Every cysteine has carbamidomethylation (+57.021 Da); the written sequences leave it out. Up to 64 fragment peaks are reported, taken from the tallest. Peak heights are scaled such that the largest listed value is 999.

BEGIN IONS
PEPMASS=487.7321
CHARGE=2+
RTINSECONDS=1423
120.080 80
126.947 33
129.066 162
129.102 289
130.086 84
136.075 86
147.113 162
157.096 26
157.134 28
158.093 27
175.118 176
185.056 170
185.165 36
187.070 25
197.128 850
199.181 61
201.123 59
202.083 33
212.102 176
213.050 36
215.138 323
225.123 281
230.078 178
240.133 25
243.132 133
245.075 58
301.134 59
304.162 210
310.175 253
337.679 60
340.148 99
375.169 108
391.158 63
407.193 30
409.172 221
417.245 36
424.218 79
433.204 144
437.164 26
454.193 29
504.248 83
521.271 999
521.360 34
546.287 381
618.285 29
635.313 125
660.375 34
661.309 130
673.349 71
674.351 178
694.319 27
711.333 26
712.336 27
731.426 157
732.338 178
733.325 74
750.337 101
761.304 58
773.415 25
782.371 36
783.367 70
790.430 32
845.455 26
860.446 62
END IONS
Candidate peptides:
- (pyro)-QIDNPNYK, probability 0.99
Modified residues: cyclisation to pyroglutamate on the N-terminus
Theoretical neutral mass: 973.4505 Da
Cleavages seen: 6 of 7
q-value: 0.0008
Precursor neutral mass: 973.450 Da
Order not fixed by the main ion series: Q1-I2
Explained peaks: 129.102 y1-H2O | 130.086 y1-NH3 | 136.075 Y immonium | 147.113 y1 | 197.128 a2 | 202.083 internal-DN-CO | 212.102 internal-NP | 225.123 b2 | 230.078 internal-DN | 310.175 y2 | 340.148 b3 | 407.193 y3-NH3 | 424.218 y3 | 437.164 b4-NH3 | 454.193 b4 | 504.248 y4-NH3 | 521.271 y4 | 618.285 y5-NH3 | 635.313 y5 | 750.337 y6

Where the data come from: Species of origin: Stylophora pistillata. Experimental condition: material: whole body tissue; treatment: seawater pCO2 ~940 ppm; time: 62 days; medium: seawater at 28 C; method: Q Exactive HF, label-free. Protease for the digest: trypsin. Note that fragmentation was by HCD.